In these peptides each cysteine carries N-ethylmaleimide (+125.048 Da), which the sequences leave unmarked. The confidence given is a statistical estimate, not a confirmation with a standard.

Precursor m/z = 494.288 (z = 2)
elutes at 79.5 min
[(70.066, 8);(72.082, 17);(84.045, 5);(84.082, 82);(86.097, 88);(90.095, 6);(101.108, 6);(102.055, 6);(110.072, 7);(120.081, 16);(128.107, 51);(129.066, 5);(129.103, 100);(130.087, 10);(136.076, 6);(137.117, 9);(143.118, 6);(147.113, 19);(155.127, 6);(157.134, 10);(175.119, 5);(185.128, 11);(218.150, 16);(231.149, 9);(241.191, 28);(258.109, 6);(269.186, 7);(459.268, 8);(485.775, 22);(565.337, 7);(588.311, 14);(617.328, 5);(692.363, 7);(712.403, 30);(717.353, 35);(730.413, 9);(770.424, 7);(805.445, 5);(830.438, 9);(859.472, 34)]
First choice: KFFSFIAK [99%]
PTMs: none | Chemical formula: C51H74N10O10 | Monoisotopic mass: 986.5589 Da | Matched intensity: 59% | Species: Drosophila melanogaster
Peaks accounted for: {"y1": 147.113, "y2": 218.150, "y5": 565.337, "y6": 712.403, "y7": 859.472, "b6": 770.424, "y1-H2O": 129.103, "y1-NH3": 130.087, "a1": 101.108, "p-NH3(2+)": 485.775, "Imm-K-NH3": 84.082, "Imm-L/I": 86.097, "Imm-F": 120.081}

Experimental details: Material from Drosophila melanogaster was analysed. Recorded for this sample: strain: S2R+; material: cells; silac mix: Hakai knockdown (heavy) vs lacZ control knockdown (light), forward. Enzyme: trypsin. Acquisition: HCD on Q Exactive Plus.